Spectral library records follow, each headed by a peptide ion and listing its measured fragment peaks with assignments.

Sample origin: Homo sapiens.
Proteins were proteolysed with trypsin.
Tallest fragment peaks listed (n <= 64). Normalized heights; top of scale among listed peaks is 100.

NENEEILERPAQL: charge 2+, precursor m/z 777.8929
242.151 11 y2-H2O
244.093 47 b2
329.180 13
333.175 11
356.112 11
358.139 11 b3
372.150 12
373.136 21 int(ENE)
391.196 34
392.194 25
409.219 12
410.234 12
412.182 10
415.258 12
428.249 40 y4
440.256 11
468.250 12
487.176 13 b4
509.740 12
520.207 12
523.323 12
536.265 10
539.329 18
540.320 12
566.773 14
572.284 12
582.168 20
584.353 82 y5
588.305 15
598.210 13 b5-H2O
599.201 13 b5-NH3
601.258 18
616.216 18 b5
628.302 19
640.356 13
643.319 12
712.277 10 b6-NH3
713.391 58 y6
726.344 11
729.305 20 b6
756.860 12
760.864 19
771.362 13
779.933 12
809.373 11
810.354 11
826.479 100 y7
842.415 39
939.558 55 y8
1018.489 94
1042.526 11
1055.532 44
1068.605 56 y9
1127.533 27 b9
1141.586 10
1166.613 46
1168.615 27
1169.599 11
1176.514 15
1194.525 16
1198.656 15
1233.575 46
1311.700 15 y11
1312.686 18
Match confidence: confident